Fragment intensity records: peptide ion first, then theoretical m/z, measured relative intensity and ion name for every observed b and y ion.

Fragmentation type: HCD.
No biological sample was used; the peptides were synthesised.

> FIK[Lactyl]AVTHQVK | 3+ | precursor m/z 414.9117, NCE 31
<pre>
1. mass=147.113;height=548 y1
2. mass=246.181;height=167 y2
3. mass=256.153;height=89 y4(2+)
4. mass=261.160;height=113 b2
5. mass=306.677;height=175 y5(2+)
6. mass=366.718;height=12 b6(2+)
7. mass=374.240;height=73 y3
8. mass=391.730;height=105 y7(2+)
9. mass=435.248;height=17 b7(2+)
10. mass=461.276;height=135 b3
11. mass=491.788;height=999 y8(2+)
12. mass=499.277;height=21 b8(2+)
13. mass=511.299;height=199 y4
14. mass=532.313;height=89 b4
15. mass=548.330;height=171 y9(2+)
16. mass=612.346;height=324 y5
17. mass=631.381;height=6 b5
18. mass=711.415;height=313 y6
19. mass=732.429;height=40 b6
20. mass=782.452;height=374 y7
21. mass=869.488;height=7 b7
22. mass=982.568;height=21 y8
</pre>

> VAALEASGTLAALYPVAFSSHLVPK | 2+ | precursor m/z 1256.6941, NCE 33
<pre>
1. mass=147.113;height=98 y1
2. mass=171.113;height=275 b2
3. mass=242.150;height=807 b3
4. mass=244.166;height=279 y2
5. mass=343.234;height=180 y3
6. mass=355.234;height=138 b4
7. mass=484.277;height=205 b5
8. mass=555.314;height=216 b6
9. mass=593.377;height=177 y5
10. mass=642.346;height=135 b7
11. mass=800.415;height=126 b9
12. mass=914.509;height=220 y8
13. mass=984.536;height=146 b11
14. mass=985.547;height=178 y9
15. mass=1181.668;height=999 y11
16. mass=1344.731;height=549 y12
17. mass=1457.815;height=315 y13
18. mass=1528.852;height=399 y14
19. mass=1599.889;height=485 y15
20. mass=1712.973;height=179 y16
21. mass=1958.075;height=165 y19
</pre>

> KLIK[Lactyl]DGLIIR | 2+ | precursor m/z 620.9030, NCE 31
<pre>
1. mass=175.119;height=448 y1
2. mass=242.186;height=239 b2
3. mass=288.203;height=109 y2
4. mass=355.270;height=250 b3
5. mass=401.287;height=34 y3
6. mass=443.771;height=63 y7(2+)
7. mass=500.313;height=144 y8(2+)
8. mass=514.371;height=17 y4
9. mass=555.386;height=60 b4
10. mass=556.856;height=18 y9(2+)
11. mass=571.393;height=341 y5
12. mass=670.413;height=106 b5
13. mass=686.420;height=544 y6
14. mass=727.435;height=6 b6
15. mass=886.536;height=999 y7
16. mass=953.603;height=63 b8
17. mass=999.620;height=912 y8
18. mass=1066.687;height=36 b9
19. mass=1112.704;height=559 y9
</pre>

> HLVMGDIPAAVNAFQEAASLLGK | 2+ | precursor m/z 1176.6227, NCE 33
<pre>
1. mass=147.113;height=50 y1
2. mass=204.134;height=167 y2
3. mass=251.150;height=999 b2
4. mass=317.218;height=173 y3
5. mass=350.219;height=444 b3
6. mass=430.302;height=70 y4
7. mass=481.259;height=138 b4
8. mass=517.334;height=139 y5
9. mass=538.281;height=54 b5
10. mass=552.797;height=36 b11(2+)
11. mass=588.372;height=101 y6
12. mass=609.819;height=14 b12(2+)
13. mass=645.337;height=180 b13(2+)
14. mass=653.308;height=638 b6
15. mass=659.409;height=116 y7
16. mass=718.871;height=15 b14(2+)
17. mass=766.392;height=587 b7
18. mass=788.451;height=93 y8
19. mass=847.422;height=74 b16(2+)
20. mass=863.444;height=14 b8
21. mass=916.510;height=49 y9
22. mass=934.482;height=66 b9
23. mass=1005.519;height=149 b10
24. mass=1063.578;height=79 y10
25. mass=1104.587;height=157 b11
26. mass=1134.615;height=73 y11
27. mass=1218.630;height=58 b12
28. mass=1248.658;height=98 y12
29. mass=1289.667;height=93 b13
30. mass=1347.727;height=50 y13
31. mass=1418.764;height=59 y14
32. mass=1436.735;height=79 b14
33. mass=1489.801;height=37 y15
34. mass=1564.794;height=32 b15
35. mass=1586.854;height=440 y16
36. mass=1693.837;height=23 b16
37. mass=1699.938;height=50 y17
38. mass=1764.874;height=20 b17
39. mass=1814.965;height=15 y18
40. mass=1835.911;height=17 b18
41. mass=1871.986;height=39 y19
</pre>

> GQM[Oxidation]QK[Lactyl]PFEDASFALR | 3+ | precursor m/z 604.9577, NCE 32
<pre>
1. mass=175.119;height=999 y1
2. mass=186.087;height=146 b2
3. mass=253.658;height=12 y4(2+)
4. mass=288.203;height=75 y2
5. mass=331.152;height=96 b5(2+)
6. mass=333.123;height=91 b3
7. mass=359.240;height=176 y3
8. mass=379.679;height=31 b6(2+)
9. mass=390.206;height=34 y7(2+)
10. mass=461.181;height=132 b4
11. mass=506.309;height=372 y4
12. mass=576.788;height=109 y10(2+)
13. mass=593.341;height=641 y5
14. mass=661.297;height=547 b5
15. mass=664.378;height=330 y6
16. mass=676.846;height=65 y11(2+)
17. mass=758.350;height=153 b6
18. mass=779.405;height=442 y7
19. mass=905.419;height=61 b7
20. mass=908.447;height=440 y8
21. mass=1034.461;height=28 b8
22. mass=1055.516;height=93 y9
23. mass=1152.568;height=82 y10
24. mass=1454.626;height=31 b12
</pre>

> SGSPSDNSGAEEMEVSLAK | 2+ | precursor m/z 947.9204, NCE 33
<pre>
1. mass=147.113;height=378 y1
2. mass=218.150;height=833 y2
3. mass=232.093;height=171 b3
4. mass=331.234;height=460 y3
5. mass=418.266;height=976 y4
6. mass=517.334;height=579 y5
7. mass=646.377;height=250 y6
8. mass=777.417;height=286 y7
9. mass=832.378;height=710 y16(2+)
10. mass=906.460;height=448 y8
11. mass=1035.503;height=419 y9
12. mass=1106.540;height=240 y10
13. mass=1163.561;height=999 y11
14. mass=1250.593;height=686 y12
15. mass=1364.636;height=460 y13
16. mass=1479.663;height=240 y14
</pre>

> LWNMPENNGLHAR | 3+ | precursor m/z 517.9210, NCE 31
<pre>
1. mass=175.119;height=163 y1
2. mass=192.111;height=20 y3(2+)
3. mass=246.156;height=90 y2
4. mass=248.653;height=3 y4(2+)
5. mass=277.164;height=12 y5(2+)
6. mass=300.171;height=319 b2
7. mass=383.215;height=140 y3
8. mass=391.207;height=56 y7(2+)
9. mass=414.214;height=217 b3
10. mass=455.728;height=49 y8(2+)
11. mass=504.254;height=999 y9(2+)
12. mass=553.320;height=135 y5
13. mass=569.775;height=107 y10(2+)
14. mass=626.796;height=17 y11(2+)
15. mass=642.307;height=5 b5
16. mass=667.363;height=97 y6
17. mass=719.836;height=19 y12(2+)
18. mass=781.406;height=193 y7
19. mass=910.449;height=128 y8
20. mass=1007.502;height=430 y9
21. mass=1138.542;height=8 y10
</pre>